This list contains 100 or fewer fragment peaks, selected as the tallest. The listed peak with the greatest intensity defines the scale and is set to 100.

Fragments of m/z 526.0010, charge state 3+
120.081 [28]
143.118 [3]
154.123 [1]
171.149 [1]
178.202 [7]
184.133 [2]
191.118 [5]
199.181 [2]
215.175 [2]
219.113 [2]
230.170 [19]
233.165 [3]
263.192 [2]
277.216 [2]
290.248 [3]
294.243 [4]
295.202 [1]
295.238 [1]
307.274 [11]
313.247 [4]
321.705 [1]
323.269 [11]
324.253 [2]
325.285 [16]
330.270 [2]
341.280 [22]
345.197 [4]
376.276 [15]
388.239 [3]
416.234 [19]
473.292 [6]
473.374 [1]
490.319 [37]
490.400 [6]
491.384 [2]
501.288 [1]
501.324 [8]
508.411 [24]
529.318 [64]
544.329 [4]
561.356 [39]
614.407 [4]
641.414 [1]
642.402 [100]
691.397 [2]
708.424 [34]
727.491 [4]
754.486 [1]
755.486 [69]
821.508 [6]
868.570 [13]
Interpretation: (+229.16)-DAIILIFANK(+229.16) 85%; or (+229.16)-DALLLIFANK(+229.16) 10%
Leucine and isoleucine cannot be told apart here.
Modifications: a TMT 6/10/11-plex tag on the N-terminus and a TMT 6/10/11-plex tag on K10 | Chemical formula: C69[13C]8H128N14[15N]2O18 | Calculated mass: 1574.9802 Da | Precursor error: +0.6 ppm | Cleavages seen: 9 of 9 | Measured neutral mass: 1574.981 Da | Order taken from the database: none
Ions assigned for the leading candidate:
  376.276 y(1)
  490.319 y(2)
  561.356 y(3)
  708.424 y(4)
  821.508 y(5)
  345.197 b(1)
  416.234 b(2)
  529.318 b(3)
  642.402 b(4)
  755.486 b(5)
  868.570 b(6)
  473.292 y(2)-NH3
  544.329 y(3)-NH3
  691.397 y(4)-NH3
  388.239 a(2)
  501.324 a(3)
  614.407 a(4)
  727.491 a(5)
  191.118 internal FA-CO
  219.113 internal FA
  120.081 immonium F
  230.170 cleaved tag

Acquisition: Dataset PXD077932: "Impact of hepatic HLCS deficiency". Derived from Mus musculus. Sample conditions: run type: fraction series; material: liver; genotype: Hlcs floxed; time: 24 h fasted; tmt mix: eGFP-injected control and iCre-injected Hlcs liver knockout; fraction: 24. Proteins were digested with trypsin. Instrument used: Orbitrap Fusion Lumos. Fragmentation used: HCD.